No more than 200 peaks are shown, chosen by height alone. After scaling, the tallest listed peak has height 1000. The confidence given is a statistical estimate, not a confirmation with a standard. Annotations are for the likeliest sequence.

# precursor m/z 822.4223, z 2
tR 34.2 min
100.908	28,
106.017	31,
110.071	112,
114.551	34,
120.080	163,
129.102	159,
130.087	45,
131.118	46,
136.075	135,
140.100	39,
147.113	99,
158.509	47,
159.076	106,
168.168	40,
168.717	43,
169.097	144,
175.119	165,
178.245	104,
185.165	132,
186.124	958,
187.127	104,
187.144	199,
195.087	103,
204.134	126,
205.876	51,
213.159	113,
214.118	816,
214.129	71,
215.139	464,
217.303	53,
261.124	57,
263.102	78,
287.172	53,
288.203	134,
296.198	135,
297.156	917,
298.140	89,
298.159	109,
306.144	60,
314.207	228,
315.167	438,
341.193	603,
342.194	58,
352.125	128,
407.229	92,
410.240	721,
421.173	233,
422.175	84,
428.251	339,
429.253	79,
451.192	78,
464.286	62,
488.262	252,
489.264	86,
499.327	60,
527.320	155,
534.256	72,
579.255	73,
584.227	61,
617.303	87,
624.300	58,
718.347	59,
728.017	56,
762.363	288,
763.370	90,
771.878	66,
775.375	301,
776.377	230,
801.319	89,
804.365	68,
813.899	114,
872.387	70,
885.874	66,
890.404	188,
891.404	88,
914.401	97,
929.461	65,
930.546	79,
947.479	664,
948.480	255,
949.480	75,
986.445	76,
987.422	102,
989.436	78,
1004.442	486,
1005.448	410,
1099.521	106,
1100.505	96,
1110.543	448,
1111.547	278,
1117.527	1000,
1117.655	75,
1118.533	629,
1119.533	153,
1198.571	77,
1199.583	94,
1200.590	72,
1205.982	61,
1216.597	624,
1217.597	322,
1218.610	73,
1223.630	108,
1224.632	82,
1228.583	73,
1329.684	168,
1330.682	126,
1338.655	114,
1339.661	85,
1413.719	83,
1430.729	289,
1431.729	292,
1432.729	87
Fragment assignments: y1 = 147.11 | y2 = 204.13 | y3 = 341.19 | y4 = 488.26 | y5 = 617.30 | y6 = 718.35 | y7 = 775.38 | y8 = 890.40 | y9 = 1004.44 | y10 = 1117.53 | y11 = 1216.60 | y12 = 1329.68 | y13 = 1430.73 | b2 = 214.12 | b3 = 315.17 | b4 = 428.25 | b5 = 527.32 | y1-H2O = 129.10 | y1-NH3 = 130.09 | y8-H2O = 872.39 | y9-NH3 = 987.42 | y10-H2O = 1099.52 | y10-NH3 = 1100.51 | b3-H2O = 297.16 | b3-NH3 = 298.14 | b4-H2O = 410.24 | a2 = 186.12 | a3 = 287.17 | a5 = 499.33 | int(LV-CO) = 185.17 | int(TL-CO) = 187.14 | int(HG) = 195.09 | int(LV) = 213.16 | int(TL) = 215.14 | int(VTL-H2O) = 296.20 | int(VTL) = 314.21 | immonium H = 110.07 | immonium F = 120.08 | a2 13C = 187.13 | b3-H2O 13C = 298.16 | y3 13C = 342.19 | b4 13C = 429.25 | y4 13C = 489.26 | y7 13C = 776.38 | y8 13C = 891.40 | y9 13C = 1005.45 | y10 13C = 1118.53 | y10 13C2 = 1119.53 | y11 13C = 1217.60 | y11 13C2 = 1218.61 | y12 13C = 1330.68 | y13 13C = 1431.73 | y13 13C2 = 1432.73
Likeliest peptide: NVTLVLNDGTEFHGK
Confidence: very high, 99%
PTMs: none
Precursor mass error: -0.9 ppm
Matched intensity: 69%
Bonds covered: 13 of 14
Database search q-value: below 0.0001
From protein: Carbamoyl phosphate synthase small chain (carA, A0A2D3LLD8)
Species: Prevotella intermedia
Further peaks fit a co-eluting peptide: TGFDLYGKSEEEIR, 2+, precursor 822.40. Ions: b2 = 159.08 | y1 = 175.12 | y2 = 288.20 | b3 = 306.14 | b4 = 421.17 | b5 = 534.26 | y6 = 762.36 | y8 = 947.48 | y9 = 1110.54 | y10 = 1223.63 | y11 = 1338.66

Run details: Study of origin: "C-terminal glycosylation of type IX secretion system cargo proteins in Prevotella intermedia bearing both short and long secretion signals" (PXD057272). Derived from Prevotella intermedia ATCC 25611 = DSM 20706. Recorded for this sample: strain: ATCC 25611; medium: brain-heart infusion and tryptic soy broth with hemin, vitamin K and cysteine; time: 24 h growth. Digestion protease: trypsin. Acquisition was done on Orbitrap Fusion Lumos.